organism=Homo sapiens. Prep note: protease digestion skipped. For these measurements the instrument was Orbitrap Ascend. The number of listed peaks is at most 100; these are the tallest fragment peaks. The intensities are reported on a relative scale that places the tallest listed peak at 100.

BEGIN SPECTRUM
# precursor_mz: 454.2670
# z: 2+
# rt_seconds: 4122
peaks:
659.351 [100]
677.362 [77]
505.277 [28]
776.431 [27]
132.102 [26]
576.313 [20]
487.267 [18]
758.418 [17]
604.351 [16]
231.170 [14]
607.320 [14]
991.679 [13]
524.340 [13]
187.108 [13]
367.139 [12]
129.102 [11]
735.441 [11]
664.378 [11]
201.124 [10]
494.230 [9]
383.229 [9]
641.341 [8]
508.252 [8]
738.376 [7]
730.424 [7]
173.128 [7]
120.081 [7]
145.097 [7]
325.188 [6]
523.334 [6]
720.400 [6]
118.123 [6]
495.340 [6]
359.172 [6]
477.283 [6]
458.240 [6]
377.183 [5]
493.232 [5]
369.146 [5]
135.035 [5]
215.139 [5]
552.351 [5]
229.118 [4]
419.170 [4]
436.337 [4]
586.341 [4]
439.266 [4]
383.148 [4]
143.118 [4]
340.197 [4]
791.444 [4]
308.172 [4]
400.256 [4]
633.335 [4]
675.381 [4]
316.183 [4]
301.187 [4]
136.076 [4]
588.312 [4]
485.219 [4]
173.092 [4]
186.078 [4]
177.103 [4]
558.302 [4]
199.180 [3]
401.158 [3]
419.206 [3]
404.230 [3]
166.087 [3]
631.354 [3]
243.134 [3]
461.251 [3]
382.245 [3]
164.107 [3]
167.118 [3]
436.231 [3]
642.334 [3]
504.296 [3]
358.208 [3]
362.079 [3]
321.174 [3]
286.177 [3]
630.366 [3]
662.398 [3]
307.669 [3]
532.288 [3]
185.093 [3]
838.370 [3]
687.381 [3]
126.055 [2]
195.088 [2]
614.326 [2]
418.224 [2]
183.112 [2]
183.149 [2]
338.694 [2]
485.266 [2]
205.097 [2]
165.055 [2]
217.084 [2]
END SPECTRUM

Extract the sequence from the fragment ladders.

Charge 2+ and m/z 454.2670 put the neutral mass of the precursor at 906.519 Da.

Starting from water plus a proton (19.018), the y series reads from the C-terminus:
y1 132.102: +113.084 = L/I
y2 231.170: +99.068 = V
y 735.441: +504.271 = a gap that this step does not resolve
What is left from the last y ion to MH+: 172.09 = a gap consistent with A + T

Here is the b series, read from the N-terminus and starting from a proton (1.007):
b2 173.092: +172.085 = a gap consistent with A + T
b3 301.187: +128.095 = K
b4 358.208: +57.021 = G
b5 505.277: +147.069 = F
b6 576.313: +71.036 = A
b7 677.362: +101.049 = T
b8 776.431: +99.069 = V
Remaining mass between the last b ion and MH+ - H2O: 113.09 = L/I

From these steps alone: <172.085>KGFATVL. L is written for L/I.

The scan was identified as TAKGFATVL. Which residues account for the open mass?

The gap of 172.085 is TA, calculated 172.085.
The whole peptide comes to 906.517 Da, against 906.519 measured.

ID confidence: very strong
Matched peaks:
120.081 → imm F
132.102 → y1
145.097 → a2
173.092 → b2
173.128 → internal TV-CO
177.103 → internal GF-CO
183.112 → internal TV-H2O
201.124 → internal TV
205.097 → internal GF
231.170 → y2
301.187 → b3
340.197 → b4-H2O
358.208 → b4
377.183 → internal GFAT
404.230 → internal AKGF
477.283 → a5
487.267 → b5-H2O
505.277 → b5
558.302 → b6-H2O
576.313 → b6
659.351 → b7-H2O
677.362 → b7
735.441 → y7
758.418 → b8-H2O
776.431 → b8